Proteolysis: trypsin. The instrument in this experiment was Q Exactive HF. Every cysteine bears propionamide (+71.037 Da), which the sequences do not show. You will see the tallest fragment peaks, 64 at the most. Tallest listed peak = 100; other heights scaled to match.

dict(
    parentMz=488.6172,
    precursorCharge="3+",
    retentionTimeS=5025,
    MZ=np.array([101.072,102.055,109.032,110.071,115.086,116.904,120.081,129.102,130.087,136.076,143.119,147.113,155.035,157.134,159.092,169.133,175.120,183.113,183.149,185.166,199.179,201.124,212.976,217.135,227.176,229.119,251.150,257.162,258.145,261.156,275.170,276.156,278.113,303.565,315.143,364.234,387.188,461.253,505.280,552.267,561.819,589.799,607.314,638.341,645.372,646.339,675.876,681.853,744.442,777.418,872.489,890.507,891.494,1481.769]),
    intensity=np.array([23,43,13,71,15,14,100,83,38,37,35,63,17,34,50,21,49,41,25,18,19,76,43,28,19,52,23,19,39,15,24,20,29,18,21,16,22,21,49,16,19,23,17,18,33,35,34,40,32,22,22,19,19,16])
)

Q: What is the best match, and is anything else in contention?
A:
1) LDILHQVAIWQK (99%)

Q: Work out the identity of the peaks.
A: {"101.072": "immonium Q", "110.071": "immonium H", "129.102": "y(1)-H2O", "130.087": "y(1)-NH3", "147.113": "y(1)", "159.092": "immonium W", "201.124": "a(2)", "229.119": "b(2)", "257.162": "y(2)-H2O", "258.145": "y(2)-NH3", "275.170": "y(2)", "364.234": "internal ILH", "461.253": "y(3)", "505.280": "y(8)²⁺", "561.819": "y(9)²⁺", "645.372": "y(5)", "675.876": "y(11)²⁺", "744.442": "y(6)", "872.489": "y(7)", "890.507": "b(8)"}

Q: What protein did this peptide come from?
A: Large ribosomal subunit protein uL4m (MRPL4, Q32PI6), residues 93 to 104.

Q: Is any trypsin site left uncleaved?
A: No missed cleavages.

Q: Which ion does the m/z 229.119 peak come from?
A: Peak at m/z 229.119, assigned b(2): the first 2 residues (LD), charge 1+.

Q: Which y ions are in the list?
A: y1, y2, y3, y5, y6, y7, y8, y9 and y11.